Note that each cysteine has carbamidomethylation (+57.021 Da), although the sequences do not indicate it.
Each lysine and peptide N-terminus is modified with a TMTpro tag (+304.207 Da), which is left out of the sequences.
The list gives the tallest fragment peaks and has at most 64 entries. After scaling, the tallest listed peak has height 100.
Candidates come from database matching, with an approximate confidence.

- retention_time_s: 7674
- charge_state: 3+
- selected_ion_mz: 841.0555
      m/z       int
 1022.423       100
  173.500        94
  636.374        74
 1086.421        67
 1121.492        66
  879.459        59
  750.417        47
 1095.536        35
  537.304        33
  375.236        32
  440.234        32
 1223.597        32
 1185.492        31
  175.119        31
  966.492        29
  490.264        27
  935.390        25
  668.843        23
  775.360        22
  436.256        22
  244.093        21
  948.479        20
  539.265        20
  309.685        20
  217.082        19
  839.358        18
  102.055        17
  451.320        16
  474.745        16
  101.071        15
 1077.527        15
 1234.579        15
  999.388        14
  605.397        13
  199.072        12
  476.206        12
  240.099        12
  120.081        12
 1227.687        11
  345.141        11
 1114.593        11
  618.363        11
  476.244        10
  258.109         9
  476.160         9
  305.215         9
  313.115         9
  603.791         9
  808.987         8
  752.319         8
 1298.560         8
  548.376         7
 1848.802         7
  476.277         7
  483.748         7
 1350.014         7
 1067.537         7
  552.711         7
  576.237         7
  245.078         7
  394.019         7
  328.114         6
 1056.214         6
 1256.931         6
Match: MTVNESEQLVSCSM(ox)DDTVR 99%
Modifications: oxidation on M14
Elemental formula: C94[13C]7H170N26[15N]2O40S3
Intensity explained: 69%
Protein: WD repeat-containing protein 1 (Wdr1, O88342)
Residues: 371-389
Taxon: Mus musculus
Neutral mass: 2520.145 Da
Residues whose order the peaks leave open: S13-D15, T17-V18
Marked peaks:
* 101.071 = imm Q
* 102.055 = imm E
* 175.119 = y1
* 199.072 = int ES-H2O
* 217.082 = int ES
* 240.099 = int EQ-H2O
* 244.093 = int NE
* 258.109 = int EQ
* 305.215 = cleaved tag
* 345.141 = int SEQ
* 375.236 = y3
* 436.256 = b1
* 490.264 = y4
* 537.304 = b2
* 618.363 = b3-H2O
* 636.374 = b3
* 750.417 = b4
* 775.360 = y7-CH4SO
* 839.358 = y7
* 879.459 = b5
* 935.390 = y8-CH4SO
* 948.479 = b6-H2O
* 966.492 = b6
* 999.388 = y8
* 1022.423 = y9-CH4SO
* 1067.537 = a7
* 1077.527 = b7-H2O
* 1086.421 = y9
* 1095.536 = b7
* 1121.492 = y10-CH4SO
* 1185.492 = y10
* 1223.597 = b8
* 1234.579 = y11-CH4SO

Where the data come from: The analysed material came from Mus musculus. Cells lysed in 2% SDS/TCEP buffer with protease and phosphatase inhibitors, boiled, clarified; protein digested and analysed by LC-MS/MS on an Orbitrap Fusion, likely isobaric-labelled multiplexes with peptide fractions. The digesting enzyme was trypsin. Fragmentation was carried out by HCD, with Orbitrap Fusion as the instrument.